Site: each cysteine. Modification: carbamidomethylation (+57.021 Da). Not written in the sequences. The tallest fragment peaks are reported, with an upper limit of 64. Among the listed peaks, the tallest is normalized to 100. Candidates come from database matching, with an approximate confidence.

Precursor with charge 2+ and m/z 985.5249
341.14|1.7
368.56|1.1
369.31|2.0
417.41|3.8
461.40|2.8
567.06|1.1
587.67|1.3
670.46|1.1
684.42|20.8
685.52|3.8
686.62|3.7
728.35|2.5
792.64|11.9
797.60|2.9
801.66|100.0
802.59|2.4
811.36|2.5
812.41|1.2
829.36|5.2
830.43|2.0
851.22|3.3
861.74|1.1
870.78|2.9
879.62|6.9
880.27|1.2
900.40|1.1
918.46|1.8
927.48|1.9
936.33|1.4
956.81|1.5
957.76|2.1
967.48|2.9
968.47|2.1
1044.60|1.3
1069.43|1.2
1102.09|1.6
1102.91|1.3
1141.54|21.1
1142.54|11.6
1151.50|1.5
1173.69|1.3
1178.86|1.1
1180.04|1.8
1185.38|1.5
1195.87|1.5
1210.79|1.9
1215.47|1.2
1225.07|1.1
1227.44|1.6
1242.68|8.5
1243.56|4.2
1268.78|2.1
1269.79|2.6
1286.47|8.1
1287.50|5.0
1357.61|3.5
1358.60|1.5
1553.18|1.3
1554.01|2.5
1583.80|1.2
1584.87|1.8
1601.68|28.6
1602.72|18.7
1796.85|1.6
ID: VLGVPFDTPSCIPAVELR
Chance of being right: 99%
Molecular formula: C89H144N22O26S
Cleavages seen: 9 of 17
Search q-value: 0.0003
Source protein: OSJNBb0072N21.7 protein (Os04g0224600, B9FDW3)
Stretches of unproven order: V1-L2, P5-F6, P9-C11, P13-V15, E16-R18
Fragment assignments: 417.41 [y3], 684.42 [y6], 797.60 [y7], 1141.54 [y10], 1242.68 [y11], 1357.61 [y12], 1601.68 [y14], 801.66 [y14(2+)], 851.22 [y15(2+)], 879.62 [y16(2+)], 369.31 [b4], 728.35 [b7], 829.36 [b8], 1286.47 [b12], 1554.01 [b15], 792.64 [y14-H2O(2+)], 811.36 [b8-H2O], 1268.78 [b12-H2O], 685.52 [y6 M+1], 812.41 [b8-H2O M+1], 830.43 [b8 M+1], 1142.54 [y10 M+1], 1243.56 [y11 M+1], 1287.50 [b12 M+1], 1358.60 [y12 M+1], 1602.72 [y14 M+1]

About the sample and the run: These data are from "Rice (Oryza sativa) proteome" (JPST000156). This sample is of Oryza sativa origin. Sample details: material: undifferentiated cultured cells; extract: tryptic digest. Digestion: trypsin. The experiment used LTQ Orbitrap as its mass spectrometer. Fragment tolerance: 0.5 m/z.